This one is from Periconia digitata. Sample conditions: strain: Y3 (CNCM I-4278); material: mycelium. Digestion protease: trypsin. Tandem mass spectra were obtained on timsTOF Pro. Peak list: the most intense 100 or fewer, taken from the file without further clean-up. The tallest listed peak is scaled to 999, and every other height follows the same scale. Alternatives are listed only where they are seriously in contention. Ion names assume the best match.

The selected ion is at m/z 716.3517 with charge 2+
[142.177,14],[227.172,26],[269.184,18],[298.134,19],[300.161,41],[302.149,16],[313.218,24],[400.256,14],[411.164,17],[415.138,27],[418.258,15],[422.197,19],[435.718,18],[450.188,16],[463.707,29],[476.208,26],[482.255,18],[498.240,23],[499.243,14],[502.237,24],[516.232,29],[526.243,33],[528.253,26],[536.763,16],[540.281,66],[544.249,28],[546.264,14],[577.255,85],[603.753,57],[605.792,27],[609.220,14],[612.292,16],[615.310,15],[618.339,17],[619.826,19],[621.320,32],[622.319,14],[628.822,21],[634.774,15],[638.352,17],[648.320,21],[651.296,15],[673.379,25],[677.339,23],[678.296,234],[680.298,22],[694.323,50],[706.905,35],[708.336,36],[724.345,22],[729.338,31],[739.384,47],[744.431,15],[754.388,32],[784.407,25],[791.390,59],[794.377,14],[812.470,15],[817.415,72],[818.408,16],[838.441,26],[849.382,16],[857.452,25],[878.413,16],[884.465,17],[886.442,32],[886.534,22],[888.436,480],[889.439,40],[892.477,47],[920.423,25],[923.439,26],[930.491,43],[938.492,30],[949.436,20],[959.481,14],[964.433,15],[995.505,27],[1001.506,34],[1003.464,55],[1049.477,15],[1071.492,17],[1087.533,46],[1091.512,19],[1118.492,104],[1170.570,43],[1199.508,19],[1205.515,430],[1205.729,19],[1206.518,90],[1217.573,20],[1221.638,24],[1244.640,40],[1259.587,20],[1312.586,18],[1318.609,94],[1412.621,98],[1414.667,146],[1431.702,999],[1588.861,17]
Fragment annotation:
476.208 y_4
577.255 y_5
678.296 y_6
791.390 y_7
888.436 y_8
1003.464 y_9
502.237 y_9^2+
1118.492 y_10
1205.515 y_11
1318.609 y_12
227.172 b_2
754.388 b_7
435.718 y_8-H2O^2+
651.296 y_12-NH3^2+
526.243 b_5-H2O
938.492 b_9-H2O
889.439 y_8 isotope
1206.518 y_11 isotope
Candidates, best first:
1. LLSDDPLTTDADR, firm
Mods: none | Molecular formula: C59H98N16O25 | Monoisotopic mass: 1430.6889 Da | Intensity explained: 37% | Bond coverage: 9 of 12 | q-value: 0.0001 | Protein: Metal homeostatis protein bsd2 (PDIGIT_LOCUS11637, A0A9W4XP46) | Organism: Periconia digitata | Precursor neutral mass: 1430.689 Da | Order not shown by the fragments: D10-R13